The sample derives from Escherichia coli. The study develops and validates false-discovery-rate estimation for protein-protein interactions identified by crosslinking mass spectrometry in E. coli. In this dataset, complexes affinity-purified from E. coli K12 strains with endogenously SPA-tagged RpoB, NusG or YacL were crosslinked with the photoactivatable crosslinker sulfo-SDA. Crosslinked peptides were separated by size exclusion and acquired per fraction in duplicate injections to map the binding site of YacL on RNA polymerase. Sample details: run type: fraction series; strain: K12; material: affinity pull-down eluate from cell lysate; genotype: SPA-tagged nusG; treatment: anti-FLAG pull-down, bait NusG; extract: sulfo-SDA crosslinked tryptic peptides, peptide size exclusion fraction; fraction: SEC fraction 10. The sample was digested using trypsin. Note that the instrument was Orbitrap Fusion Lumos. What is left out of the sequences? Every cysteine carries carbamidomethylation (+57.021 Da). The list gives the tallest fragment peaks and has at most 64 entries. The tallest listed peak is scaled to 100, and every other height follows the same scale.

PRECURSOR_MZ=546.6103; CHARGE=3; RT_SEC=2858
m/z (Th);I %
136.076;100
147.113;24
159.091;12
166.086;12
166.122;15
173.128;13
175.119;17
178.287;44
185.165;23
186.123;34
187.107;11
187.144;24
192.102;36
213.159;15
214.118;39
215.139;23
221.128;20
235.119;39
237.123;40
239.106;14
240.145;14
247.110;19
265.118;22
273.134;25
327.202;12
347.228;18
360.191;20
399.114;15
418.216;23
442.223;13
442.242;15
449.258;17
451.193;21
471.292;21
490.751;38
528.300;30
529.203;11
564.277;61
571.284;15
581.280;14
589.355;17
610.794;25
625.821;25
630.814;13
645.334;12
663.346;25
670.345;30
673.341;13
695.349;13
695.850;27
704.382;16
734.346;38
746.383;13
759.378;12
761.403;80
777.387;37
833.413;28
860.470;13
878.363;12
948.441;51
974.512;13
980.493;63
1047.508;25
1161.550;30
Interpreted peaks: 147.113 [y(1) +K]; 442.242 [y(4) +HAS]; 571.284 [y(5) +E]; 734.346 [y(6) +Y]; 833.413 [y(7) +V]; 948.441 [y(8) +D]; 1047.508 [y(9) +V]; 1161.550 [y(10) +N]; 581.280 [y(10)++]; 630.814 [y(11)++ +V]; 265.118 [b(2) +YT]; 247.110 [b(2)-H2O]; 360.191 [b(3)-H2O]; 237.123 [a(2)]; 327.202 [internal-IVN]; 136.076 [Imm-Y]
Hits:
  YTIVNVDVYEHASK (confidence 0.99)
Modifications: none | Chemical formula: C74H112N18O24 | Calculated monoisotopic mass: 1636.8097 Da | Cleavages seen: 10 of 13 | Source protein: Probable 3-deoxy-manno-octulosonic acid transferase (waaZ, P27241) | Protein positions: 90-103 | Precursor neutral mass: 1636.809 Da | Order not shown by the fragments: Y1-T2, H11-S13